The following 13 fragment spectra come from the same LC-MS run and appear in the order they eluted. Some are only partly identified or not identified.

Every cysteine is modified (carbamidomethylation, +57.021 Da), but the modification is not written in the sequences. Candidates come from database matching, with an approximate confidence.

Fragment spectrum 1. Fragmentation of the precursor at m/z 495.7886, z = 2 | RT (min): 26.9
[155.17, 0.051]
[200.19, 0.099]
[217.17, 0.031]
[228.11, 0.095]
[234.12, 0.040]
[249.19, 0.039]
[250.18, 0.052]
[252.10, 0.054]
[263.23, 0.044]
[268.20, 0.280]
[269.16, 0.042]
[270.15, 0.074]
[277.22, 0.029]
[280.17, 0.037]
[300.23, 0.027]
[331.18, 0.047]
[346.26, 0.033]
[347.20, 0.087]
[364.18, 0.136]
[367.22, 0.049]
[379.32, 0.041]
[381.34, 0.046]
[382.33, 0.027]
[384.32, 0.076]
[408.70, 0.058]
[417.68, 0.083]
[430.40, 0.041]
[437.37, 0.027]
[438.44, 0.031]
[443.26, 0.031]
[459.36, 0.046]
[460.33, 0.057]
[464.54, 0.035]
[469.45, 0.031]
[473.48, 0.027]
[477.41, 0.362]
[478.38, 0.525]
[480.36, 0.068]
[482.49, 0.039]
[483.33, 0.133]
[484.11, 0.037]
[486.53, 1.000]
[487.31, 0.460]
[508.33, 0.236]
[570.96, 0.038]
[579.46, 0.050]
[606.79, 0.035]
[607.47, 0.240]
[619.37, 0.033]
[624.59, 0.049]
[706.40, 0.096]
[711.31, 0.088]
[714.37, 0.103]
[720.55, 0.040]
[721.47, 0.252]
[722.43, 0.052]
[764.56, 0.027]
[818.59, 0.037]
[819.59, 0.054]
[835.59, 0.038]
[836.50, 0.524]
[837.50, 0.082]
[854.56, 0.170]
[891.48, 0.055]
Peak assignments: 155.17 y1 +K[+8.0142], 270.15 y2 +D, 384.32 y3 +N, 483.33 y4 +V, 711.31 y6 +VE, 280.17 b2 +LR[+10.0083], 379.32 b3 +V, 508.33 b4 +E, 607.47 b5 +V, 721.47 b6 +N, 836.50 b7 +D, 367.22 y3-NH3, 347.20 y6-H2O++, 263.23 b2-NH3, 480.36 a4, 579.46 a5, 486.53 precursor-H2O++, 722.43 b6 isotope, 837.50 b7 isotope
Peptide matches:
* LR[+10.0083]VEVNDK[+8.0142] - 99%
Intensity explained: 46% | Bond coverage: 6 of 7 | Protein match: PTS system glucose-specific EIICBA component (ptsG, A6QDH3) | Neutral mass: 989.563 Da

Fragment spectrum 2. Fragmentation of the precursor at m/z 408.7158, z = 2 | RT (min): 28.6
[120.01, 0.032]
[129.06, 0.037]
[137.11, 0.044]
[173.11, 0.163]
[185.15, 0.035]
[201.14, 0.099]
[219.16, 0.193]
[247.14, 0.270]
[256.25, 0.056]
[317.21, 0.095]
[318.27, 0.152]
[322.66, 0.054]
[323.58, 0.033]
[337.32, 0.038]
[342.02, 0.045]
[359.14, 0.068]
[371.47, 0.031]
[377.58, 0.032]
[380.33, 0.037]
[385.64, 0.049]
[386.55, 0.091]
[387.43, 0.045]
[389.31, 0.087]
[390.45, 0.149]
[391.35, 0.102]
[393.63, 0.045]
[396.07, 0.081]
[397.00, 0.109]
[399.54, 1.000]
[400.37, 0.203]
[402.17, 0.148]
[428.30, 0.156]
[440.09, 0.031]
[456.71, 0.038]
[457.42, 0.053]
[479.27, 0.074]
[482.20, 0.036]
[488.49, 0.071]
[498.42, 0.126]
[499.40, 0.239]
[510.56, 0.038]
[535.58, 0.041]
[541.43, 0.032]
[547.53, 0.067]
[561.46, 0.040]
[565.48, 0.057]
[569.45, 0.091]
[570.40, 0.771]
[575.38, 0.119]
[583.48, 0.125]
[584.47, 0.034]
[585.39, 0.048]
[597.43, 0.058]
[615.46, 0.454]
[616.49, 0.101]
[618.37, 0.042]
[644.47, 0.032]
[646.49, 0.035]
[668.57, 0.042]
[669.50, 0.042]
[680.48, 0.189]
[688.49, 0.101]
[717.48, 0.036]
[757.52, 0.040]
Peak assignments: 185.15 y1 +R[+10.0083], 256.25 y2 +A, 428.30 y4 +GD, 499.40 y5 +A, 570.40 y6 +A, 717.48 y7 +F, 247.14 b2 +VF, 318.27 b3 +A, 389.31 b4 +A, 561.46 b6 +GD, 219.16 a2, 399.54 precursor-H2O++
Peptide matches:
* VFAAGDAR[+10.0083] - 99%
Intensity explained: 43% | Bond coverage: 6 of 7 | Protein match: Glutamate synthase, small subunit (gltD, A0A0H3K6D0) | Neutral mass: 815.417 Da

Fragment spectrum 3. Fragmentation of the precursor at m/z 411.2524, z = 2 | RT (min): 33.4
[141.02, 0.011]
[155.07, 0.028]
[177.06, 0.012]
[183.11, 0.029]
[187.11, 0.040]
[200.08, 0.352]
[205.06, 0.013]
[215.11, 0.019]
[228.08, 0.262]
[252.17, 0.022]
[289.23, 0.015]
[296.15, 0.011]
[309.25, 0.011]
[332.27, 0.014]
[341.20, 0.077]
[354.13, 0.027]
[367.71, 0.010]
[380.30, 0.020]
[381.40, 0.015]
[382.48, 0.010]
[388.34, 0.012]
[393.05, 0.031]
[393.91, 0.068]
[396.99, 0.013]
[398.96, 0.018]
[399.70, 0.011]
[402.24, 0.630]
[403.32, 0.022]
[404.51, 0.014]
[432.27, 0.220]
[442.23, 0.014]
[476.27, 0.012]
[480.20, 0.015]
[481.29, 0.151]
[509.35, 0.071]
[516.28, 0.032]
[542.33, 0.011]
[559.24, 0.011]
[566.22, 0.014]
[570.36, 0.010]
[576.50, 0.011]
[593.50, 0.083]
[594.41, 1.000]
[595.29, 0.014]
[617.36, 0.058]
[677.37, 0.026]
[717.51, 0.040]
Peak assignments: 155.07 y1 +K[+8.0142], 252.17 y2 +P, 481.29 y4 +TQ, 594.41 y5 +L, 354.13 y6++ +I, 228.08 b2 +NI, 341.20 b3 +L, 200.08 a2, 402.24 precursor-H2O++, 595.29 y5 isotope
Peptide matches:
* NILTQPK[+8.0142] - 99%
Intensity explained: 71% | Bond coverage: 5 of 6 | Protein match: ATP-dependent Clp protease ATP-binding subunit ClpX (clpX, A6QHK8) | Neutral mass: 820.490 Da

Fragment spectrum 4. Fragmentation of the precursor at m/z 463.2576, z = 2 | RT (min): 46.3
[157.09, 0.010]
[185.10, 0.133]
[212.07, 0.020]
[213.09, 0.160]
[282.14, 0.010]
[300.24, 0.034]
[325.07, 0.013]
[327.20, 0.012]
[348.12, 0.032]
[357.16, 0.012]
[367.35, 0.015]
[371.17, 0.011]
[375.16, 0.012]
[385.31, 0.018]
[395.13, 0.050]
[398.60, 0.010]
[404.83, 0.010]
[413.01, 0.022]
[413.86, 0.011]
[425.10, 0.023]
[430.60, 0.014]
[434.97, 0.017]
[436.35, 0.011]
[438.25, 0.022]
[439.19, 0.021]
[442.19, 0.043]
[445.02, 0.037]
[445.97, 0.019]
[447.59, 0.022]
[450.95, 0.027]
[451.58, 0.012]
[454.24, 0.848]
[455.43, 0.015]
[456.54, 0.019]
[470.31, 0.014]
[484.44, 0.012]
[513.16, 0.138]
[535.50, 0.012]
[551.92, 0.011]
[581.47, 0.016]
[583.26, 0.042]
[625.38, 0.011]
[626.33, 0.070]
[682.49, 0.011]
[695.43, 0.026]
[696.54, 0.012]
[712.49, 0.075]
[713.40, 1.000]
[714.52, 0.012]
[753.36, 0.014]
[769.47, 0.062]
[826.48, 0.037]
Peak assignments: 212.07 y2 +GK[+8.0142], 442.19 y4 +DD, 513.16 y5 +A, 626.33 y6 +I, 713.40 y7 +S, 826.48 y8 +L, 213.09 b2 +VL, 300.24 b3 +S, 425.10 y4-NH3, 695.43 y7-H2O, 395.13 b4-H2O, 185.10 a2, 454.24 precursor-H2O++, 696.54 y7-H2O isotope, 714.52 y7 isotope
Peptide matches:
* VLSIADDGK[+8.0142] - 99%
Intensity explained: 78% | Bond coverage: 6 of 8 | Protein match: Polyribonucleotide nucleotidyltransferase (NWMN_0470, A0A0H3K746) | Neutral mass: 924.501 Da

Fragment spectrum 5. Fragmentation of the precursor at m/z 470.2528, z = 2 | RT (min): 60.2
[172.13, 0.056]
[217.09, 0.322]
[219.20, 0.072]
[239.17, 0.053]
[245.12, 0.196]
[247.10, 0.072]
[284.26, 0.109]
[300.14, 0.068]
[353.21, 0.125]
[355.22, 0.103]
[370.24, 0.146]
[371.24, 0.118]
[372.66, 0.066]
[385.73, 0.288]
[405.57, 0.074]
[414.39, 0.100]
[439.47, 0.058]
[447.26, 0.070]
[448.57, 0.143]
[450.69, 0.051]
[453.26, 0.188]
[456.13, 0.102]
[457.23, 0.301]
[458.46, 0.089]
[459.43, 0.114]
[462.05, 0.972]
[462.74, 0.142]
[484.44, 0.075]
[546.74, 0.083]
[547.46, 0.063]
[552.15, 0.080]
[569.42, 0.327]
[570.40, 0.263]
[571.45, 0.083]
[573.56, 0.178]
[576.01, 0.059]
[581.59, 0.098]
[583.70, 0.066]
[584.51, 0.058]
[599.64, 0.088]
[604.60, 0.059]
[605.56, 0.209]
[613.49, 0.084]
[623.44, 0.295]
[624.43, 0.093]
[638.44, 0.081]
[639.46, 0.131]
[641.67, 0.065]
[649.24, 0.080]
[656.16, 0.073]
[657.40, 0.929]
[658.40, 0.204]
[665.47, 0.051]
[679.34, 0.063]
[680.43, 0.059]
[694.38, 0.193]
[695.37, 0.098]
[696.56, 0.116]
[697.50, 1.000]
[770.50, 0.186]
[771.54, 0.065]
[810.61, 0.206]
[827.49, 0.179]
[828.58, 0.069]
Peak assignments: 370.24 y3 +SQK[+8.0142], 484.44 y4 +N, 696.56 y6 +IV, 810.61 y7 +N, 657.40 b6, 353.21 y3-NH3, 639.46 b6-H2O, 658.40 b6 isotope
Peptide matches:
* ENIVNSQK[+8.0142] - 95%
Intensity explained: 19% | Bond coverage: 5 of 7 | Protein match: YdcF family protein (G6Y24_10765, A0A6M1XR51) | Neutral mass: 938.491 Da

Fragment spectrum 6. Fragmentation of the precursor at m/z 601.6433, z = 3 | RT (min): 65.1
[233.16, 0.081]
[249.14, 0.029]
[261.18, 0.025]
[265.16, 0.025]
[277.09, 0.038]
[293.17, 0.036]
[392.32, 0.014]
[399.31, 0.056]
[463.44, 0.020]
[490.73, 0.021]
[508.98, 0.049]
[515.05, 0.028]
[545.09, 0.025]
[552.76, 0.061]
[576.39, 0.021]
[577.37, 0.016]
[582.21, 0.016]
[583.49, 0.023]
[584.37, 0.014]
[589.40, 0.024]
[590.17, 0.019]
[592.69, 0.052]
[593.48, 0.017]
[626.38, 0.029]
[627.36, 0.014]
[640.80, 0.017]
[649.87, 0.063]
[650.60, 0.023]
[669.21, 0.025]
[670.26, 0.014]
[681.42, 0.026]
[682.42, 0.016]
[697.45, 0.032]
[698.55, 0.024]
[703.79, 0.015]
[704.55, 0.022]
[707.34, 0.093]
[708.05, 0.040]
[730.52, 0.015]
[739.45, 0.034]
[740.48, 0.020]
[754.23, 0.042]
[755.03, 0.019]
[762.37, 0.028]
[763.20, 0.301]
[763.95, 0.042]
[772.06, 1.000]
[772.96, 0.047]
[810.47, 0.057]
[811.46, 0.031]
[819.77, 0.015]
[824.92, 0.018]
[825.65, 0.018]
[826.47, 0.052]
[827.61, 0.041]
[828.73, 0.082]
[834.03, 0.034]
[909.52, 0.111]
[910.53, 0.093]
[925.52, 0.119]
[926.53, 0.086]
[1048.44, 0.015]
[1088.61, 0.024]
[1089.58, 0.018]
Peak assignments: 649.87 y10++, 707.34 y11++ +D, 772.06 y12++ +E, 828.73 y13++ +I, 261.18 b2 +FI, 576.39 y4-H2O, 763.20 y12-H2O++, 909.52 b8-NH3, 233.16 a2 or y3++
Peptide matches:
* FIEDNK[+8.0142]NGFK[+8.0142]EFYK[+8.0142] - 99%
Intensity explained: 50% | Bond coverage: 4 of 13 | Protein match: Ketol-acid reductoisomerase (NADP(+)) (ilvC, A6QIQ2) | Neutral mass: 1801.908 Da

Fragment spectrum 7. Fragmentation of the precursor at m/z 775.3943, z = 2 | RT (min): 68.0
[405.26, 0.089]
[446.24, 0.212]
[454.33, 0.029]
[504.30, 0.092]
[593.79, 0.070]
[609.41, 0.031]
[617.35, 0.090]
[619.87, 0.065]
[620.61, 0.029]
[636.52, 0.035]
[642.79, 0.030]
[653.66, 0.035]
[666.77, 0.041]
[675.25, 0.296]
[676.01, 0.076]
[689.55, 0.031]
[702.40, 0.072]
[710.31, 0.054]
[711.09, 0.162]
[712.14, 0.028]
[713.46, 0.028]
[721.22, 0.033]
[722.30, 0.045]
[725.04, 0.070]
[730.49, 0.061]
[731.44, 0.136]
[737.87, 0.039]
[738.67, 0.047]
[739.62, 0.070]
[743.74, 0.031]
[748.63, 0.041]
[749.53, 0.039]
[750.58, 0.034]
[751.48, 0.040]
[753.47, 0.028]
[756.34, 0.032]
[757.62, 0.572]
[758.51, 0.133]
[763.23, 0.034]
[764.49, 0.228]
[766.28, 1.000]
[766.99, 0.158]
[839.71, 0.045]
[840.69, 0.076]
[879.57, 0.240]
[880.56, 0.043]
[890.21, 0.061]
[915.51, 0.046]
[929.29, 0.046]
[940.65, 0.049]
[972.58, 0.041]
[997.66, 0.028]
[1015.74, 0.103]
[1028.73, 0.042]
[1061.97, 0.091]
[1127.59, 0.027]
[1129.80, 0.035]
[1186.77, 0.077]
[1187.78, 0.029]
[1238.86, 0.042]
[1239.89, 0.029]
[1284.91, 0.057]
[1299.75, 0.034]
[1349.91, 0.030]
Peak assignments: 405.26 y3 +GYR[+10.0083], 504.30 y4 +V, 617.35 y5 +I, 764.49 y6 +F, 879.57 y7 +D, 1015.74 y8 +K[+8.0142], 1129.80 y9 +N, 1186.77 y10 +G, 711.09 y12++ +AY, 997.66 y8-H2O, 915.51 b8-H2O, 1127.59 b10-H2O, 766.28 precursor-H2O++, 880.56 y7 isotope, 1187.78 y10 isotope
Peptide matches:
* EAYGNK[+8.0142]DFIVGYR[+10.0083] - 99%
Intensity explained: 40% | Bond coverage: 9 of 12 | Protein match: NADH-dependent flavin oxidoreductase (NWMN_0826, A0A0H3KBS1) | Neutral mass: 1548.774 Da

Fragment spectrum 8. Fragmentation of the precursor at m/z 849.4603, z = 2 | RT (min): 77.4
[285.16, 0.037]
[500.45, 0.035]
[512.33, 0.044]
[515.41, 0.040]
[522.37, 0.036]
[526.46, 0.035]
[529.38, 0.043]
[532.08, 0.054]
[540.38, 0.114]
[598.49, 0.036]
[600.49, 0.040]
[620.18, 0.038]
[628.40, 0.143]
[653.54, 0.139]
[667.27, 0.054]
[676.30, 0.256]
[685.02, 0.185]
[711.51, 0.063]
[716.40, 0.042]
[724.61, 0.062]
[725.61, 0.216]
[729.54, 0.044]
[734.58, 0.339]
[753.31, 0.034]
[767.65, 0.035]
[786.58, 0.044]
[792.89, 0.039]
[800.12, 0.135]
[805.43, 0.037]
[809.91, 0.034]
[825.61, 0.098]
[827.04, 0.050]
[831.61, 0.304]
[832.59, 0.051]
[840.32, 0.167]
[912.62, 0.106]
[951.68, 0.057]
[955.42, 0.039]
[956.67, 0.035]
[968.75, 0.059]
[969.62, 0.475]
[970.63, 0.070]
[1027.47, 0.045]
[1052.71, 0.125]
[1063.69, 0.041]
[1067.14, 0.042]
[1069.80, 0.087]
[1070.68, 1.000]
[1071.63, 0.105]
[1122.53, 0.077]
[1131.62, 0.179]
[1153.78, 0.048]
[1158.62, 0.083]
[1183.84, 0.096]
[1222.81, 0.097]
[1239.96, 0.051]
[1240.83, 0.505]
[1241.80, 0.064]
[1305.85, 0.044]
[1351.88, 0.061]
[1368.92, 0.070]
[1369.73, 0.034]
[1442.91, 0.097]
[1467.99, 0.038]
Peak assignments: 540.38 y4, 653.54 y5 +L, 724.61 y6 +A, 825.61 y7 +T, 912.62 y8 +S, 969.62 y9 +G, 1070.68 y10 +T, 1183.84 y11 +I, 1240.83 y12 +G, 1368.92 y13 +Q, 685.02 y13++, 1467.99 y14 +V, 734.58 y14++, 800.12 y15++ +M, 515.41 b5, 628.40 b6 +I, 729.54 b7 +T, 786.58 b8 +G, 1158.62 b12, 1305.85 b13 +F, 1442.91 b14 +H, 522.37 y4-H2O, 951.68 y9-H2O, 1052.71 y10-H2O, 1222.81 y12-H2O, 1351.88 y13-NH3, 725.61 y14-H2O++, 711.51 b7-H2O, 600.49 a6, 840.32 precursor-H2O++, 970.63 y9 isotope, 1071.63 y10 isotope, 1241.80 y12 isotope, 1369.73 y13 isotope
Peptide matches:
* VMVQGITGSTALFHTK[+8.0142] - 99%
Intensity explained: 72% | Bond coverage: 14 of 15 | Protein match: Succinate--CoA ligase [ADP-forming] subunit alpha (sucD, P66866) | Neutral mass: 1696.906 Da

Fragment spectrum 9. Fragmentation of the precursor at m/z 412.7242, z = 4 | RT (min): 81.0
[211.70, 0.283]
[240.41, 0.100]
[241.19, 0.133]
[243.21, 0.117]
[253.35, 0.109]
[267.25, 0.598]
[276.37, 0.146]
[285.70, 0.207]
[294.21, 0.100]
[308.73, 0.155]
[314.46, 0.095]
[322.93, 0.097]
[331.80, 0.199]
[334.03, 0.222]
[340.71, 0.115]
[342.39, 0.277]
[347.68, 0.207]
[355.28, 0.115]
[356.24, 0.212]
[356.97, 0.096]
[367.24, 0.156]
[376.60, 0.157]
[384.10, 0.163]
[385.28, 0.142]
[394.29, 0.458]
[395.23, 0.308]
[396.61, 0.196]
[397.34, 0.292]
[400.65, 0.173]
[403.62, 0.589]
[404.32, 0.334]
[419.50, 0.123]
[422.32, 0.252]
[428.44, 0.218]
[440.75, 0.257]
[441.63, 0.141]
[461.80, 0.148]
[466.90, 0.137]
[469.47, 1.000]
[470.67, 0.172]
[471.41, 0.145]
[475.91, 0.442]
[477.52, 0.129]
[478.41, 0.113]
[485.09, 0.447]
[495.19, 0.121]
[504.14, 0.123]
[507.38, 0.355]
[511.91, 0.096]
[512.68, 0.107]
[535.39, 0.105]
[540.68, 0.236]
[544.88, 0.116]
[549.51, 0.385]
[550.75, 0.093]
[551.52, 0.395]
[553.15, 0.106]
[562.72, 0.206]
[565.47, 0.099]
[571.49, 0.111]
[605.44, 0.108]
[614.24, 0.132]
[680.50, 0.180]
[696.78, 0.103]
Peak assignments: 422.32 y3 +FKK, 551.52 y4 +E, 680.50 y5 +E, 469.47 y8++ +GSL, 428.44 b7++, 485.09 b8++ +L, 549.51 b9++ +E, 404.32 y3-H2O, 507.38 b4-H2O, 397.34 b3 or y6++
Peptide matches:
* [+26.0157]-IKEQWGSLEEFKK - 85%
Intensity explained: 29% | Bond coverage: 5 of 12 | Protein match: Superoxide dismutase [Mn/Fe] 1 (sodA, P0A0J1) | Neutral mass: 1646.868 Da

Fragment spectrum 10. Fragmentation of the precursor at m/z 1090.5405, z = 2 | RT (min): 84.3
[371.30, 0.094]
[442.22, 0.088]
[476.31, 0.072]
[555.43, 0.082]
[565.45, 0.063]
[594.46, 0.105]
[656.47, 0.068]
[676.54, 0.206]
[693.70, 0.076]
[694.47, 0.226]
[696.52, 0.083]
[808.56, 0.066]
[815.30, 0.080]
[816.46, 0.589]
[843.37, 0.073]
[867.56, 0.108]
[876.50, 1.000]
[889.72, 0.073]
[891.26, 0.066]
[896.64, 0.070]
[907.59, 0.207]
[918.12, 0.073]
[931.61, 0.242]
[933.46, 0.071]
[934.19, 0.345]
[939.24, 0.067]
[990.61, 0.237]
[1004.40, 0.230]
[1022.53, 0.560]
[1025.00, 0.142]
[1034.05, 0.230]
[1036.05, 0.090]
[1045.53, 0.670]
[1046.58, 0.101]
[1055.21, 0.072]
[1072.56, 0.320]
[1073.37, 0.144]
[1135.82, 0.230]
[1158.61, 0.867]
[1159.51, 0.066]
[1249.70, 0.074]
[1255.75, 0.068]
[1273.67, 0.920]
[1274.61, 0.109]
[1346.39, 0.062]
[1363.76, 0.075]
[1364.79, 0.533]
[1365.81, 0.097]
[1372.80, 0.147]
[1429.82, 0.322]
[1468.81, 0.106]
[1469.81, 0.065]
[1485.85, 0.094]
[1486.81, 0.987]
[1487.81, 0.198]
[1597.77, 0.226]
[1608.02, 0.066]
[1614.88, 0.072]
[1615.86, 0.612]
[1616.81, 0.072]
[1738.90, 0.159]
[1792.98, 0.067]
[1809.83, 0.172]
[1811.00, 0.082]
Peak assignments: 371.30 y3 +SEK[+8.0142], 442.22 y4 +A, 555.43 y5 +L, 656.47 y6 +T, 816.46 y7 +C, 931.61 y8 +D, 1045.53 y9 +N, 1158.61 y10 +L, 1273.67 y11 +D, 1372.80 y12 +V, 1429.82 y13 +G, 1486.81 y14 +G, 1615.86 y15 +E, 876.50 y16++ +K[+8.0142], 934.19 y17++ +D, 990.61 y18++ +I, 1034.05 y19++ +S, 565.45 b5, 694.47 b6 +E, 907.59 b9 +GGV, 1022.53 b10 +D, 1135.82 b11 +L, 1249.70 b12 +N, 1364.79 b13 +D, 1738.90 b16 +CTL, 1809.83 b17 +A, 1255.75 y11-H2O, 1468.81 y14-H2O, 1597.77 y15-H2O, 867.56 y16-H2O++, 676.54 b6-H2O, 889.72 b9-H2O, 1792.98 b17-NH3, 1046.58 y9 isotope, 1159.51 y10 isotope, 1274.61 y11 isotope, 1365.81 b13 isotope, 1487.81 y14 isotope, 1616.81 y15 isotope, 1811.00 b17 isotope
Peptide matches:
* ISIDK[+8.0142]EGGVDLNDCTLASEK[+8.0142] - 99%
Intensity explained: 83% | Bond coverage: 17 of 19 | Protein match: Ribosome maturation factor RimP (rimP, A6QGG5) | Neutral mass: 2179.066 Da

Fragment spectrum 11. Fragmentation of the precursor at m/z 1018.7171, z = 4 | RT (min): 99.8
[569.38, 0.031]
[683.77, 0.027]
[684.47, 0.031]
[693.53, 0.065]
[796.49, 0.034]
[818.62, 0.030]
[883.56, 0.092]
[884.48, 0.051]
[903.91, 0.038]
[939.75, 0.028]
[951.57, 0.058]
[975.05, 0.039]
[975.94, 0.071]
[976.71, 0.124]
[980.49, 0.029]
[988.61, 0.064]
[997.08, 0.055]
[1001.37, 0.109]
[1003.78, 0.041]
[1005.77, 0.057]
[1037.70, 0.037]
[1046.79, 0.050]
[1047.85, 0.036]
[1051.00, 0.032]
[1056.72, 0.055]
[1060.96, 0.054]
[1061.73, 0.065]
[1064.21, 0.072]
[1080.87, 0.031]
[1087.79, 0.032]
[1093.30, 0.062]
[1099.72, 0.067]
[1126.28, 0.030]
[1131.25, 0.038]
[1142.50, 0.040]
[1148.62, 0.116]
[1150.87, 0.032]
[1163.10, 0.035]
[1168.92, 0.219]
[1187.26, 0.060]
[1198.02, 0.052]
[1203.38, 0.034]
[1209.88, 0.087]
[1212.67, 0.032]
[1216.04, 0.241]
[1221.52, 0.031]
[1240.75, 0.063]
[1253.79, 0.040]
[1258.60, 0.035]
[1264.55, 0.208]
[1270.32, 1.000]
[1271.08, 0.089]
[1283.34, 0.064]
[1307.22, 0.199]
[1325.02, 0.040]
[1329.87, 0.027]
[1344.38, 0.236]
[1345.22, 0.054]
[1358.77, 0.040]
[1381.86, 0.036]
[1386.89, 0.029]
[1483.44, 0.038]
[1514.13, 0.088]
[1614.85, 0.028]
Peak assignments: 569.38 y5, 796.49 y7 +NL, 883.56 y8 +S, 1037.70 y18++, 1148.62 y30+++, 1216.04 y32+++ +SD, 1221.52 b10, 1344.38 b22++, 1514.13 b26++, 1168.92 b30+++, 1270.32 y33+++ or b21-NH3++, 884.48 y8 isotope
Peptide matches:
* TYYSDFESDIK[+8.0142]SPNTEIYQHEMPGGQYSNLSQQAK[+8.0142] - 90%
Intensity explained: 43% | Bond coverage: 9 of 34 | Protein match: Pyruvate carboxylase (pycA, A0A0H3JRU9) | Neutral mass: 4070.839 Da

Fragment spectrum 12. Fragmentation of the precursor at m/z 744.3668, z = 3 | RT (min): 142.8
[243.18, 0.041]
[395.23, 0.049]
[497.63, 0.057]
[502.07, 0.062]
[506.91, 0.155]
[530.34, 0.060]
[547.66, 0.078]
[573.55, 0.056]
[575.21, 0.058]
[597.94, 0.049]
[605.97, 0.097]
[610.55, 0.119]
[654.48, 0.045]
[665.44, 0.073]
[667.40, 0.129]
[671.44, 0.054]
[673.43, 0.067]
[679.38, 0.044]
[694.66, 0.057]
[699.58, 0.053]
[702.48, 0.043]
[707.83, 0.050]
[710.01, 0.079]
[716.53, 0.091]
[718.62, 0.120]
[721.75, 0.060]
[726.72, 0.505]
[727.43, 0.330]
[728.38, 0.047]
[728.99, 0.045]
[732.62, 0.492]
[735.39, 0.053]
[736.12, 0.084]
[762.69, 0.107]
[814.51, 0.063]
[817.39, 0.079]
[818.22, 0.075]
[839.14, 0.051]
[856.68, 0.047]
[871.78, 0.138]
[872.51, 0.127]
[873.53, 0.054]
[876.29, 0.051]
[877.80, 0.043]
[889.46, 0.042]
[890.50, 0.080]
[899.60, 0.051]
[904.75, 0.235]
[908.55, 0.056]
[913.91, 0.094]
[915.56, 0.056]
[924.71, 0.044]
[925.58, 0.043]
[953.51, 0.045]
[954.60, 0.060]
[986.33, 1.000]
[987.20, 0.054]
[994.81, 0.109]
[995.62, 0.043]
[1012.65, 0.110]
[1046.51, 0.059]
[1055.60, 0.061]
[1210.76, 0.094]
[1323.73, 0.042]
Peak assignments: 667.40 y5, 814.51 y6 +F, 915.56 y7 +T, 1012.65 y8 +P, 506.91 y8++, 671.44 y11++ +LDT, 727.43 y12++ +L, 913.91 y16++, 994.81 y17++ +Y, 243.18 b2 +NQ, 890.50 b8, 610.55 b11++ +LDT, 856.68 b15++, 605.97 y10-H2O++, 762.69 y13-H2O++, 904.75 y16-H2O++, 986.33 y17-H2O++, 673.43 b6-NH3, 872.51 b8-H2O
Peptide matches:
* NQYGNLSLLDTPTFFFGMR[+10.0083] - 90%
Intensity explained: 46% | Bond coverage: 9 of 18 | Protein match: Pyruvate carboxylase (pycA, A0A0H3JRU9) | Neutral mass: 2230.079 Da

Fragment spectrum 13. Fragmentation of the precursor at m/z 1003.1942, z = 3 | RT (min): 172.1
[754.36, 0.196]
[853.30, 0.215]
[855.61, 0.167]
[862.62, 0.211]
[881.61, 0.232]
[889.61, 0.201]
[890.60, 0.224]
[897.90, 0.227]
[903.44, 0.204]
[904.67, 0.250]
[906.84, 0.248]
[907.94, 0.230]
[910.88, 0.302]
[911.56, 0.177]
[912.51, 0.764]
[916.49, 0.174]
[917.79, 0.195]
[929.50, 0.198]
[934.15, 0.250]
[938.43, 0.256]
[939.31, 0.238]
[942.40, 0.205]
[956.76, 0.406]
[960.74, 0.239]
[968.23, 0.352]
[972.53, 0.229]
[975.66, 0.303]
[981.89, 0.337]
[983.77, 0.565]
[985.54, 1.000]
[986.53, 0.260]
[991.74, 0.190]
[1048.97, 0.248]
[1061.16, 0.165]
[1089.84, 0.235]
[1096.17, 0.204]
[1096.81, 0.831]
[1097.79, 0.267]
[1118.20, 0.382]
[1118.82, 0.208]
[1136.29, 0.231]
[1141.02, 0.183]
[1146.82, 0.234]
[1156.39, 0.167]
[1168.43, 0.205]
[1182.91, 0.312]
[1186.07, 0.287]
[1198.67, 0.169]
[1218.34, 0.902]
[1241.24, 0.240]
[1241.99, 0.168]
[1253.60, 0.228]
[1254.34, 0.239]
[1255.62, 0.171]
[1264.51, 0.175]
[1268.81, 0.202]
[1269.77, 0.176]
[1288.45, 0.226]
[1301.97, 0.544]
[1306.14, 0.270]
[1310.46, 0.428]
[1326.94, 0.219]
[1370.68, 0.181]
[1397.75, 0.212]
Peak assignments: 855.61 y7, 912.51 y8 +G, 983.77 y9 +A, 1096.81 y10 +L, 1301.97 y25++, 889.61 b8, 956.76 b18++, 1097.79 y10 isotope
Peptide matches:
* EYIPSVEAGLK[+8.0142]DAMENGVLAGYPLIDVK[+8.0142] - 65%
Neutral mass: 3006.561 Da

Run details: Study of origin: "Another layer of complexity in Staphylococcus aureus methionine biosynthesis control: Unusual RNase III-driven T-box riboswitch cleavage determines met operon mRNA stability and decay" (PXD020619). Sample source (organism): Staphylococcus aureus subsp. aureus str. Newman. Peptides were produced with trypsin as the protease. Peptide fragmentation: CID. Low-resolution MS/MS; allow 0.5 m/z on fragment masses.